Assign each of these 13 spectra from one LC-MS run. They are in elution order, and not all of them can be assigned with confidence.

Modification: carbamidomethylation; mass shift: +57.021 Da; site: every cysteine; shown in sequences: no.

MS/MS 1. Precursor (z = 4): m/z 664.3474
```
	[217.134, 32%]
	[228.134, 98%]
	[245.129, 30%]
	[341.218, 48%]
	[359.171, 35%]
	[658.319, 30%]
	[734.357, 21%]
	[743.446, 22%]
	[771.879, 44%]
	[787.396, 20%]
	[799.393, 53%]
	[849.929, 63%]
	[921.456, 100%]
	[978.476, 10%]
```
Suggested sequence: INLIPFNPFPHSGYERPSNNAIR isolated at M+1 (possible, 60%); none of these (possible, 40%)
Precursor neutral mass: 2653.360 Da (M+1 peak)
Peaks accounted for:
```
	[217.134, 32%] PF-CO internal
	[228.134, 98%] b2
	[245.129, 30%] PF internal
	[341.218, 48%] b3
	[359.171, 35%] PFN internal
	[658.319, 30%] n/a
	[734.357, 21%] n/a
	[743.446, 22%] n/a
	[771.879, 44%] n/a
	[787.396, 20%] n/a
	[799.393, 53%] y14^2
	[849.929, 63%] n/a
	[921.456, 100%] y16^2
	[978.476, 10%] y17^2
```

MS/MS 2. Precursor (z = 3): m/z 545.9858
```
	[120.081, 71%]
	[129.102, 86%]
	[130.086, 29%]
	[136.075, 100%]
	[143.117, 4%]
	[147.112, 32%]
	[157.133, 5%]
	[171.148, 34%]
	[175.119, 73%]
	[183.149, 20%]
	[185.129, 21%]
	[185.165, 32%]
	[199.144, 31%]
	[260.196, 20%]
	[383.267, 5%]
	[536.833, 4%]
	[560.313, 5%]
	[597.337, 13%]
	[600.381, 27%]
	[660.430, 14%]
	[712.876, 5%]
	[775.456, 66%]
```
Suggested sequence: VVLAYSGGLDTSVILK isolated at M+1 (probable, 90%)
Bonds covered: 6 of 15 | Species: Pseudomonas putida | Precursor neutral mass: 1634.936 Da (M+1 peak)
Peaks accounted for:
```
	[120.081, 71%] n/a
	[129.102, 86%] y1-H2O
	[130.086, 29%] y1-NH3
	[136.075, 100%] immonium Y
	[143.117, 4%] n/a
	[147.112, 32%] y1
	[157.133, 5%] LA-CO internal
	[171.148, 34%] a2
	[175.119, 73%] n/a
	[183.149, 20%] n/a
	[185.129, 21%] LA internal
	[185.165, 32%] n/a
	[199.144, 31%] b2
	[260.196, 20%] y2
	[383.267, 5%] b4
	[536.833, 4%] n/a
	[560.313, 5%] n/a
	[597.337, 13%] n/a
	[600.381, 27%] n/a
	[660.430, 14%] y6
	[712.876, 5%] n/a
	[775.456, 66%] y7
```

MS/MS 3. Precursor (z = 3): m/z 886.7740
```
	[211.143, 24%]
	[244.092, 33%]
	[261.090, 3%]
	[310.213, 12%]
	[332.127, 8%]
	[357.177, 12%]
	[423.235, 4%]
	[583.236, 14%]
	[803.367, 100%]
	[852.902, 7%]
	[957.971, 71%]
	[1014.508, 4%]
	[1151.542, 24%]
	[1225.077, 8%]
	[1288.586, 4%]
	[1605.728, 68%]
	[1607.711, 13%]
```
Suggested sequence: ALMEAAGVPLVPGYHGEAQDLDTFR isolated at M+1 (likely, 65%); ALMEAAGVPLVPGYHGDAQDLETFR isolated at M+1 (unlikely, 25%)
More than one peptide fits the precursor and some of the fragments.
Precursor neutral mass: 2657.300 Da (M+1 peak)
Peaks accounted for (best match):
```
	[211.143, 24%] PL internal
	[244.092, 33%] QD internal
	[261.090, 3%] ME internal
	[310.213, 12%] VPL internal
	[332.127, 8%] MEA internal
	[357.177, 12%] QDL internal
	[423.235, 4%] y3
	[583.236, 14%] n/a
	[803.367, 100%] y14^2
	[852.902, 7%] y15^2
	[957.971, 71%] y17^2
	[1014.508, 4%] n/a
	[1151.542, 24%] y10
	[1225.077, 8%] n/a
	[1288.586, 4%] y11
	[1605.728, 68%] y14
	[1607.711, 13%] n/a
```

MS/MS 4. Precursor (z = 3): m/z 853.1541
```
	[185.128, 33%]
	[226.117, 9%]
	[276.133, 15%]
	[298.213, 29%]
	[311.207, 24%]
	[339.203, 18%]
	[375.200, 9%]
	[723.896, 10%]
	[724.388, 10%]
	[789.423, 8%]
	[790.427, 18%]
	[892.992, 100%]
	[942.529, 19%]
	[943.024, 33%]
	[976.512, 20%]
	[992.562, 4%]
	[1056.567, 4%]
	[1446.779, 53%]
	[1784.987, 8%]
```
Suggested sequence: ALLFQVVPAGLPYDVVNQPMKKK isolated at M+2 (possible, 60%); none of these (possible, 40%)
Precursor neutral mass: 2556.440 Da (M+2 peak)
Peaks accounted for:
```
	[185.128, 33%] b2
	[226.117, 9%] QP internal
	[276.133, 15%] FQ internal
	[298.213, 29%] b3
	[311.207, 24%] n/a
	[339.203, 18%] PAGL internal
	[375.200, 9%] n/a
	[723.896, 10%] y12^2
	[724.388, 10%] n/a
	[789.423, 8%] n/a
	[790.427, 18%] n/a
	[892.992, 100%] y16^2
	[942.529, 19%] y17^2
	[943.024, 33%] y17^2 iso1
	[976.512, 20%] n/a
	[992.562, 4%] n/a
	[1056.567, 4%] n/a
	[1446.779, 53%] y12
	[1784.987, 8%] y16
```

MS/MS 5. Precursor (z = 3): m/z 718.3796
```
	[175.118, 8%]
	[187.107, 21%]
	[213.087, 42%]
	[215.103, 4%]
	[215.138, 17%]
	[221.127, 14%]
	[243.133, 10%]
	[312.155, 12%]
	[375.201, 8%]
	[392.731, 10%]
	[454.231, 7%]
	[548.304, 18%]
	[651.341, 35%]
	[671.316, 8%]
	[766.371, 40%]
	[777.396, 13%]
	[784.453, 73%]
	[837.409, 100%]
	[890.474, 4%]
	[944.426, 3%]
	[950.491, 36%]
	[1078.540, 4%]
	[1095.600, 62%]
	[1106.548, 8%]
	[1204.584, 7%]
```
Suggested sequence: EILEGELCLPDVPQEVLAK isolated at M+1 (probable, 90%)
Bonds covered: 4 of 18 | Species: Pseudomonas putida | Precursor neutral mass: 2152.117 Da (M+1 peak)
Peaks accounted for:
```
	[175.118, 8%] n/a
	[187.107, 21%] n/a
	[213.087, 42%] n/a
	[215.103, 4%] n/a
	[215.138, 17%] a2
	[221.127, 14%] n/a
	[243.133, 10%] b2
	[312.155, 12%] PDV internal
	[375.201, 8%] n/a
	[392.731, 10%] y7^2
	[454.231, 7%] VPQE internal
	[548.304, 18%] y10^2
	[651.341, 35%] n/a
	[671.316, 8%] b6
	[766.371, 40%] n/a
	[777.396, 13%] n/a
	[784.453, 73%] y7
	[837.409, 100%] n/a
	[890.474, 4%] n/a
	[944.426, 3%] n/a
	[950.491, 36%] n/a
	[1078.540, 4%] n/a
	[1095.600, 62%] y10
	[1106.548, 8%] n/a
	[1204.584, 7%] n/a
```

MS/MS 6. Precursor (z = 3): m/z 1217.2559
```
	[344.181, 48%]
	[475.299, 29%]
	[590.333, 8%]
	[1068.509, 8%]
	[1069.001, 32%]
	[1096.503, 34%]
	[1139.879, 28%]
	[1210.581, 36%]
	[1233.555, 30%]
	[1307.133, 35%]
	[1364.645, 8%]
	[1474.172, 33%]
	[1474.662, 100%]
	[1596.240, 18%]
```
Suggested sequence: TELLDKGYDFTLDYVGEVAGNLHGGYNDDKTAR isolated at M+3 (possible, 40%); TELLDKGYDFTLDYVGEVAGN[+0.9840]LHGGYNDDKTAR isolated at M+2 (unlikely, 15%); none of these (possible, 45%)
Deamidation and a 13C precursor both add about 1 Da.
Precursor neutral mass: 3648.746 Da (M+3 peak)
Peaks accounted for (best match):
```
	[344.181, 48%] b3
	[475.299, 29%] y4
	[590.333, 8%] n/a
	[1068.509, 8%] y20^2
	[1069.001, 32%] n/a
	[1096.503, 34%] y10
	[1139.879, 28%] n/a
	[1210.581, 36%] p-NH3^3
	[1233.555, 30%] y11
	[1307.133, 35%] n/a
	[1364.645, 8%] n/a
	[1474.172, 33%] y27^2
	[1474.662, 100%] y27^2 iso1
	[1596.240, 18%] n/a
```

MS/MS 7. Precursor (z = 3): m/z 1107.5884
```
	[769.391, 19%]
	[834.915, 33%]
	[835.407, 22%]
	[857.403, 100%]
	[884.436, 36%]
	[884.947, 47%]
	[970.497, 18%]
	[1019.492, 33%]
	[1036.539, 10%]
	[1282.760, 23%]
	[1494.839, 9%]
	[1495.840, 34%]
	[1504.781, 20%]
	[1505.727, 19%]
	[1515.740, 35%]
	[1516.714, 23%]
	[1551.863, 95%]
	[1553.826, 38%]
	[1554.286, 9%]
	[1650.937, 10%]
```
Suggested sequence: LVVDAETDKVLGCHMVGPDAGEIIQGLGIALK isolated at M+2 (possible, 60%); none of these (possible, 40%)
Precursor neutral mass: 3319.743 Da (M+2 peak)
Peaks accounted for:
```
	[769.391, 19%] b14^2
	[834.915, 33%] b15^2
	[835.407, 22%] n/a
	[857.403, 100%] n/a
	[884.436, 36%] b16^2
	[884.947, 47%] n/a
	[970.497, 18%] n/a
	[1019.492, 33%] n/a
	[1036.539, 10%] n/a
	[1282.760, 23%] y13
	[1494.839, 9%] y15
	[1495.840, 34%] y15 iso1
	[1504.781, 20%] n/a
	[1505.727, 19%] n/a
	[1515.740, 35%] n/a
	[1516.714, 23%] n/a
	[1551.863, 95%] y16
	[1553.826, 38%] y30^2
	[1554.286, 9%] n/a
	[1650.937, 10%] y17
```

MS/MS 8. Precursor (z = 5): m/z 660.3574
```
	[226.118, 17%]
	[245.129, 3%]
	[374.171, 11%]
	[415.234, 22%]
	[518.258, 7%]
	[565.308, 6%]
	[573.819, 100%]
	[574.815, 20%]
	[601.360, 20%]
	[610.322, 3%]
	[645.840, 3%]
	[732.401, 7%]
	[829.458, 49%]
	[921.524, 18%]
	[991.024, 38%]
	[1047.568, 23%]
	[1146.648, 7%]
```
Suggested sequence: VRGAHNQSNALAALALGHAAGLPFEPMLEALR isolated at M+2 (probable, 90%)
Bonds covered: 8 of 31 | Species: Pseudomonas putida | Precursor neutral mass: 3296.751 Da (M+2 peak)
Peaks accounted for:
```
	[226.118, 17%] n/a
	[245.129, 3%] PF internal
	[374.171, 11%] PFE internal
	[415.234, 22%] y7^2
	[518.258, 7%] b10^2
	[565.308, 6%] n/a
	[573.819, 100%] n/a
	[574.815, 20%] n/a
	[601.360, 20%] y5
	[610.322, 3%] b12^2
	[645.840, 3%] b13^2
	[732.401, 7%] y6
	[829.458, 49%] y7
	[921.524, 18%] n/a
	[991.024, 38%] b21^2
	[1047.568, 23%] b22^2
	[1146.648, 7%] n/a
```

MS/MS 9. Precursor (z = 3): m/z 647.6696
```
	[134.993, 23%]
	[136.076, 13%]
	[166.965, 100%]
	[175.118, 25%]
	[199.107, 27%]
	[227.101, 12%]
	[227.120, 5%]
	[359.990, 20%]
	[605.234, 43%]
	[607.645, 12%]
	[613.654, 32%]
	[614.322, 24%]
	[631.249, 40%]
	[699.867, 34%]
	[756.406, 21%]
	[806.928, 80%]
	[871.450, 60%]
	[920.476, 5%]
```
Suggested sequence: TPETICYEIFREILR isolated at M+1 (probable, 90%)
Bonds covered: 6 of 14 | Species: Pseudomonas putida | Precursor neutral mass: 1939.987 Da (M+1 peak)
Peaks accounted for:
```
	[134.993, 23%] n/a
	[136.076, 13%] immonium Y
	[166.965, 100%] n/a
	[175.118, 25%] y1
	[199.107, 27%] b2
	[227.101, 12%] PE internal
	[227.120, 5%] n/a
	[359.990, 20%] n/a
	[605.234, 43%] n/a
	[607.645, 12%] n/a
	[613.654, 32%] y14^3
	[614.322, 24%] n/a
	[631.249, 40%] n/a
	[699.867, 34%] y10^2
	[756.406, 21%] y11^2
	[806.928, 80%] y12^2
	[871.450, 60%] y13^2
	[920.476, 5%] n/a
```

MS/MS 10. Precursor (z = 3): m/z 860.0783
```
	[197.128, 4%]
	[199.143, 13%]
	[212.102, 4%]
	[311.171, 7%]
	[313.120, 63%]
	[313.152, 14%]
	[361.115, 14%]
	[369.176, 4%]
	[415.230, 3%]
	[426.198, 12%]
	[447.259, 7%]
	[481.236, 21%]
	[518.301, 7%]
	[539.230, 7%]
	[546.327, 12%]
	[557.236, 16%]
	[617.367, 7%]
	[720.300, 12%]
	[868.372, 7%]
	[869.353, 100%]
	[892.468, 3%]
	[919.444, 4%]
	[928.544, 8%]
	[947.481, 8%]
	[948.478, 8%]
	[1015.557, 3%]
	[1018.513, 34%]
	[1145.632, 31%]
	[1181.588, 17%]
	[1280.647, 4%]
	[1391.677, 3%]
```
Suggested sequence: VVSFLASDGAAYVTGATVPVN[+0.9840]GGMYM (probable, 90%)
Bonds covered: 9 of 25 | Species: Pseudomonas putida | Precursor neutral mass: 2577.213 Da
Peaks accounted for:
```
	[197.128, 4%] VP internal
	[199.143, 13%] b2
	[212.102, 4%] n/a
	[311.171, 7%] n/a
	[313.120, 63%] y2
	[313.152, 14%] n/a
	[361.115, 14%] N[+0.9840]GGM internal
	[369.176, 4%] PVN[+0.9840]G internal
	[415.230, 3%] b4-H2O
	[426.198, 12%] PVN[+0.9840]GG internal
	[447.259, 7%] VSFL internal
	[481.236, 21%] n/a
	[518.301, 7%] n/a
	[539.230, 7%] n/a
	[546.327, 12%] b5
	[557.236, 16%] PVN[+0.9840]GGM internal
	[617.367, 7%] b6
	[720.300, 12%] n/a
	[868.372, 7%] n/a
	[869.353, 100%] y8
	[892.468, 3%] n/a
	[919.444, 4%] n/a
	[928.544, 8%] n/a
	[947.481, 8%] b10
	[948.478, 8%] b10 iso1
	[1015.557, 3%] n/a
	[1018.513, 34%] b11
	[1145.632, 31%] n/a
	[1181.588, 17%] b12
	[1280.647, 4%] b13
	[1391.677, 3%] n/a
```

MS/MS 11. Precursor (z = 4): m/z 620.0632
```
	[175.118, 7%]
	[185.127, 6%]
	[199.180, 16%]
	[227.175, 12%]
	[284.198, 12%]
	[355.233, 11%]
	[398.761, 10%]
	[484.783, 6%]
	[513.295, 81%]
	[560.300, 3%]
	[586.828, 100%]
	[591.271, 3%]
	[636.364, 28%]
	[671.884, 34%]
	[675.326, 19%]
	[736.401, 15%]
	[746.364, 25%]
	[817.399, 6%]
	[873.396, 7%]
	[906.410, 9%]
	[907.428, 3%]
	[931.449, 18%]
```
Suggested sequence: ILECLEDMEAVFGGDRPALLAR isolated at M+2 (probable, 85%); ILECLEDMEAVFGGERPAVLAR isolated at M+2 (unlikely, 5%)
More than one peptide fits the precursor and some of the fragments.
Bonds covered: 10 of 21 | Species: Pseudomonas putida | Precursor neutral mass: 2476.224 Da (M+2 peak)
Peaks accounted for (best match):
```
	[175.118, 7%] y1
	[185.127, 6%] AL internal
	[199.180, 16%] a2
	[227.175, 12%] b2
	[284.198, 12%] n/a
	[355.233, 11%] n/a
	[398.761, 10%] y7^2
	[484.783, 6%] y9^2
	[513.295, 81%] y10^2
	[560.300, 3%] n/a
	[586.828, 100%] y11^2
	[591.271, 3%] n/a
	[636.364, 28%] y12^2
	[671.884, 34%] y13^2
	[675.326, 19%] n/a
	[736.401, 15%] y14^2
	[746.364, 25%] n/a
	[817.399, 6%] n/a
	[873.396, 7%] b7
	[906.410, 9%] n/a
	[907.428, 3%] n/a
	[931.449, 18%] n/a
```

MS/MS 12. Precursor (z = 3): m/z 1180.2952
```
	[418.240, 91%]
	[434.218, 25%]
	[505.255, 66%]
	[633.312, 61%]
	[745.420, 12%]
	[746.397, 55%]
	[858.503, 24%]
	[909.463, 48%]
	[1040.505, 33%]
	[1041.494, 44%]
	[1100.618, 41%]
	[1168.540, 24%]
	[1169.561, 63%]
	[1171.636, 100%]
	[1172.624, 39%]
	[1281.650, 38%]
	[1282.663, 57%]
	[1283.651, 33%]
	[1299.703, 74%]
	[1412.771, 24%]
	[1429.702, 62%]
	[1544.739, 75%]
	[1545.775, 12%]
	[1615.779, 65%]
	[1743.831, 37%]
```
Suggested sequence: EAKLPVTSAWGFGTPQLAEAALQANQLDLVSVGR isolated at M+1 (possible, 60%); none of these (possible, 40%)
Precursor neutral mass: 3537.864 Da (M+1 peak)
Peaks accounted for:
```
	[418.240, 91%] y4
	[434.218, 25%] n/a
	[505.255, 66%] n/a
	[633.312, 61%] n/a
	[745.420, 12%] y7
	[746.397, 55%] n/a
	[858.503, 24%] y8
	[909.463, 48%] n/a
	[1040.505, 33%] n/a
	[1041.494, 44%] n/a
	[1100.618, 41%] y10
	[1168.540, 24%] n/a
	[1169.561, 63%] n/a
	[1171.636, 100%] y11
	[1172.624, 39%] n/a
	[1281.650, 38%] n/a
	[1282.663, 57%] y12-NH3
	[1283.651, 33%] n/a
	[1299.703, 74%] y12
	[1412.771, 24%] y13
	[1429.702, 62%] n/a
	[1544.739, 75%] n/a
	[1545.775, 12%] n/a
	[1615.779, 65%] n/a
	[1743.831, 37%] n/a
```

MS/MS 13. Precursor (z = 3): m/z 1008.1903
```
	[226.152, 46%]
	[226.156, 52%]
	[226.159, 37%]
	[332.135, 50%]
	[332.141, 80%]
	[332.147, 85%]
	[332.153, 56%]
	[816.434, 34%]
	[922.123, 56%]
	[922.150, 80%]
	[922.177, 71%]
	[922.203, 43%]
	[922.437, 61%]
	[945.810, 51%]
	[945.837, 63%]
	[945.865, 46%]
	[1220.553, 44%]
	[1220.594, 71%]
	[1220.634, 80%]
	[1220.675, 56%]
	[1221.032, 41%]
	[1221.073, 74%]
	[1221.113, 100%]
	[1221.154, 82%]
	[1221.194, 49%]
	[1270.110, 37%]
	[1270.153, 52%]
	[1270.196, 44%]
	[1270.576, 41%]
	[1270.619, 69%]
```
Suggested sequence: ADAPKVTDEELAELIREIPDWNIEVR isolated at M+1 (possible, 60%); none of these (possible, 40%)
Precursor neutral mass: 3021.549 Da (M+1 peak)
Peaks accounted for:
```
	[226.152, 46%] n/a
	[226.156, 52%] n/a
	[226.159, 37%] n/a
	[332.135, 50%] n/a
	[332.141, 80%] n/a
	[332.147, 85%] n/a
	[332.153, 56%] n/a
	[816.434, 34%] y6
	[922.123, 56%] n/a
	[922.150, 80%] y23^3
	[922.177, 71%] n/a
	[922.203, 43%] n/a
	[922.437, 61%] n/a
	[945.810, 51%] n/a
	[945.837, 63%] y24^3
	[945.865, 46%] n/a
	[1220.553, 44%] n/a
	[1220.594, 71%] n/a
	[1220.634, 80%] y20^2
	[1220.675, 56%] n/a
	[1221.032, 41%] n/a
	[1221.073, 74%] n/a
	[1221.113, 100%] n/a
	[1221.154, 82%] n/a
	[1221.194, 49%] n/a
	[1270.110, 37%] n/a
	[1270.153, 52%] y21^2
	[1270.196, 44%] n/a
	[1270.576, 41%] n/a
	[1270.619, 69%] y10
```

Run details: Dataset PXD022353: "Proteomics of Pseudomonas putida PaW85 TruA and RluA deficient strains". Material from Pseudomonas putida KT2440 was analysed. Experimental condition: strain: PaW85 (KT2440 isogenic); material: whole cells; genotype: wild type; medium: M9 glucose + casamino acids; time: mid-log phase. Proteins were cut into peptides with trypsin. What were the spectra measured on? LTQ Orbitrap XL.